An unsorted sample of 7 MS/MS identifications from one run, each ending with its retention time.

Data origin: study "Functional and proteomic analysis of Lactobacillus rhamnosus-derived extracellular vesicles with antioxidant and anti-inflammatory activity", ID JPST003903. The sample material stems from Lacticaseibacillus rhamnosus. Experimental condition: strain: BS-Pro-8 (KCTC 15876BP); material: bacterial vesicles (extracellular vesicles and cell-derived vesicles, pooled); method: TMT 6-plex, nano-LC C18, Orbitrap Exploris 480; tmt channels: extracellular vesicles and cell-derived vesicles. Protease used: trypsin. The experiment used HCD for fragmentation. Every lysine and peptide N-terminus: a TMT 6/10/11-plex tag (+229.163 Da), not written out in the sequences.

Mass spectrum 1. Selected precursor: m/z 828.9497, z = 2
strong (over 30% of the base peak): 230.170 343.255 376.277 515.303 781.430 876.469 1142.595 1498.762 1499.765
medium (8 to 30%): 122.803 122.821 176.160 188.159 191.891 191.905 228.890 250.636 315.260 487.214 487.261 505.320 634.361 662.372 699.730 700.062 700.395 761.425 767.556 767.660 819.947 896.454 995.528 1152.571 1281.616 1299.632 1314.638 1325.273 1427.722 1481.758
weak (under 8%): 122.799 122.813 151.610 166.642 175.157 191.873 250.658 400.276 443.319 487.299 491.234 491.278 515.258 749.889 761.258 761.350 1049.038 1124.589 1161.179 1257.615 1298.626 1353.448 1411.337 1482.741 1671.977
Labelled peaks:
230.170 → tag ion
315.260 → a1
343.255 → b1
376.277 → y1
400.276 → b2
487.299 → a3
505.320 → y2
515.303 → b3
634.361 → y3
662.372 → b4
781.430 → y4
819.947 → parent-H2O 2+
876.469 → b6
896.454 → y5
995.528 → y6
1124.589 → y7-H2O
1142.595 → y7
1152.571 → b8
1257.615 → y8
1281.616 → b9
1314.638 → y9
Suggested sequence: LGDFVDFEEK
Assignment confidence: secure
Competing matches: none in contention
Elution time: 135.4 minutes

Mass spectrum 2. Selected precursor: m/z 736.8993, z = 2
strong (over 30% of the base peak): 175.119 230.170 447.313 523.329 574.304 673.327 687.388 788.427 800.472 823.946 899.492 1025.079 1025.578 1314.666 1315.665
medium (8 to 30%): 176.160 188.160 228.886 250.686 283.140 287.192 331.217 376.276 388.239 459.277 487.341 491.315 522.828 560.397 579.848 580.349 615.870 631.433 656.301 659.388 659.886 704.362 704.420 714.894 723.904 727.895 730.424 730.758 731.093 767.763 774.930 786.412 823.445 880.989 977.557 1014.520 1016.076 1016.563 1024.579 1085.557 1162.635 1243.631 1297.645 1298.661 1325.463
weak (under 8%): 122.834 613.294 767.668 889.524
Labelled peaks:
175.119 → y1
230.170 → tag ion
283.140 → PGQ internal
287.192 → b1
388.239 → b2
459.277 → b3
574.304 → b4
656.301 → y6-NH3
659.388 → a5
673.327 → y6
687.388 → b5
727.895 → parent-H2O 2+
786.412 → y7
800.472 → b6
899.492 → y8
1014.520 → y9
1085.557 → y10
Suggested sequence: GTADILPGQSER
Assignment confidence: secure
Competing matches: none in contention
Elution time: 67.8 minutes

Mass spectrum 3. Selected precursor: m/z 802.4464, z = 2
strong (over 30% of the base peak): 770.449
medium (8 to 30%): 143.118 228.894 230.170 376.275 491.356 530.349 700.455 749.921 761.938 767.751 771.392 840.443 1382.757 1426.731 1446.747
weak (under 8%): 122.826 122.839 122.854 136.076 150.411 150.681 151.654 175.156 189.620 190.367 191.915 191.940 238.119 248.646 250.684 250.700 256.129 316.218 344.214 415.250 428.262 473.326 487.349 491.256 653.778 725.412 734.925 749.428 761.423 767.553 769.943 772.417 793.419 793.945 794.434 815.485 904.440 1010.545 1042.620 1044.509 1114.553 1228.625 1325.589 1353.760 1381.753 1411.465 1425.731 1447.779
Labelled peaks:
230.170 → tag ion
316.218 → a1
344.214 → b1
376.275 → y1
415.250 → b2
473.326 → y2
530.349 → y3
700.455 → y5
725.412 → b5-CH4SO
770.449 → parent-CH4SO 2+
771.392 → b5-H2O
793.945 → parent-NH3 2+
815.485 → y6
840.443 → b6-CH4SO
904.440 → b6
1010.545 → b8-CH4SO
1042.620 → y8
1114.553 → b9-NH3
1228.625 → b10
Suggested sequence: NAM[Oxidation]NIDGLGPK
Assignment confidence: secure
Competing matches: none in contention
Elution time: 73.8 minutes

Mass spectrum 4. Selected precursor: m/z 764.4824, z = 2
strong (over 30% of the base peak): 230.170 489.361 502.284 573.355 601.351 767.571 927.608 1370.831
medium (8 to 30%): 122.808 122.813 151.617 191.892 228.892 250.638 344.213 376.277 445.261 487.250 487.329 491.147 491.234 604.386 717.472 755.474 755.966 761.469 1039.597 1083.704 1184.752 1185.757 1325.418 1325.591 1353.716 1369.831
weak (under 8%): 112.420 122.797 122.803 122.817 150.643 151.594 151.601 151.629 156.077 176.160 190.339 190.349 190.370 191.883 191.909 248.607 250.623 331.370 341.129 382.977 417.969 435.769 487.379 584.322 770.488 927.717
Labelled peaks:
230.170 → tag ion
344.213 → b1
376.277 → y1
445.261 → b2
489.361 → y2
502.284 → b3
573.355 → a4
584.322 → b4-NH3
601.351 → b4
604.386 → y3
717.472 → y4
755.474 → parent-H2O 2+
755.966 → parent-NH3 2+
927.608 → y6
1039.597 → b8
1083.704 → y8
1184.752 → y9
1185.757 → y9 M+1
Suggested sequence: NTGVPLLDIK
Assignment confidence: secure
Competing matches: none in contention
Elution time: 124.3 minutes

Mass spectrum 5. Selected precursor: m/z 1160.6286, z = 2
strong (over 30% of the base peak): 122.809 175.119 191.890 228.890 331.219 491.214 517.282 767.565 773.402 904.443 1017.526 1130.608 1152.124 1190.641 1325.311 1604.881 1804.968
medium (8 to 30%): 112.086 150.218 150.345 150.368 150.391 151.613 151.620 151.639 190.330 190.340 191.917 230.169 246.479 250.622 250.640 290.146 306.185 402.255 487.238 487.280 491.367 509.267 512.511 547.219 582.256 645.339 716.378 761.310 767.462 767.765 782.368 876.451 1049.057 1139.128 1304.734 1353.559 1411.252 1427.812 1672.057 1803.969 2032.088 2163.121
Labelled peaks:
112.086 → imm(R-NH3)
175.119 → y1
230.169 → tag ion
290.146 → y2
331.219 → b1
402.255 → b2
517.282 → b3
582.256 → y4
645.339 → b4
716.378 → b5
773.402 → b6
782.368 → y6
876.451 → a7
904.443 → b7
1017.526 → b8
1130.608 → b9
1190.641 → y10
1604.881 → y14
1803.969 → y16
1804.968 → y16 M+1
Suggested sequence: TADQAGMIIPVVITVYEDR
Assignment confidence: secure
Competing matches: none in contention
Elution time: 150.4 minutes

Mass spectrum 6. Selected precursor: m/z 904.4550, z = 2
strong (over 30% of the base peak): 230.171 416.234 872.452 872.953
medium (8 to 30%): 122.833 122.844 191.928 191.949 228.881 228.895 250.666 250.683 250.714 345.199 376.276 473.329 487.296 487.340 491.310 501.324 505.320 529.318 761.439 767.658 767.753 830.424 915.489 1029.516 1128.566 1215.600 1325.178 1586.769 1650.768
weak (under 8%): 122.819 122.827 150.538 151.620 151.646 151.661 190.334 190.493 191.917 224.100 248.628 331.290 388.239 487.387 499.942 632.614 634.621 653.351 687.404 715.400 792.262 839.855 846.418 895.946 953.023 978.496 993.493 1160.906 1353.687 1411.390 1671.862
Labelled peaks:
230.171 → tag ion
345.199 → b1
376.276 → y1
388.239 → a2
416.234 → b2
501.324 → a3
505.320 → y2
529.318 → b3
687.404 → a4
715.400 → b4
830.424 → b5
872.452 → parent-CH4SO 2+
872.953 → parent-CH4SO 2+ M+1
895.946 → parent-NH3 2+
993.493 → b6
1029.516 → y6-CH4SO
1215.600 → y7-CH4SO
Suggested sequence: DALWDYYM[Oxidation]EK
Assignment confidence: secure
Competing matches: none in contention
Elution time: 136.5 minutes

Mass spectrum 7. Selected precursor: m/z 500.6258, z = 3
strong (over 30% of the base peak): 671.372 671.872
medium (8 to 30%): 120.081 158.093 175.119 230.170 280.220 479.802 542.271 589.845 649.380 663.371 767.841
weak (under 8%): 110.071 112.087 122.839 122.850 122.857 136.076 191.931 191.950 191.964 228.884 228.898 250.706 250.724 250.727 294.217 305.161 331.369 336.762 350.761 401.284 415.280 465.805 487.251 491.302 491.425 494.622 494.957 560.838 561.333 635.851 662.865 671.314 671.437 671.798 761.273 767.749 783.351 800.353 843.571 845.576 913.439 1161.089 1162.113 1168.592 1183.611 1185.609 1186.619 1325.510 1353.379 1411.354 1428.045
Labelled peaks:
112.087 → imm(R-NH3)
120.081 → imm(F)
136.076 → imm(Y)
158.093 → y1-NH3
175.119 → y1
230.170 → tag ion
294.217 → b1 2+
305.161 → y2-NH3
350.761 → b2 2+
415.280 → b3 2+
479.802 → b4 2+
494.622 → parent-H2O 3+
494.957 → parent-H2O 3+ M+1
542.271 → y4
561.333 → b5 2+
589.845 → b6 2+
671.314 → y5
800.353 → y6
913.439 → y7
Suggested sequence: KLEEYGFR
Assignment confidence: secure
Competing matches: none in contention
Elution time: 75.6 minutes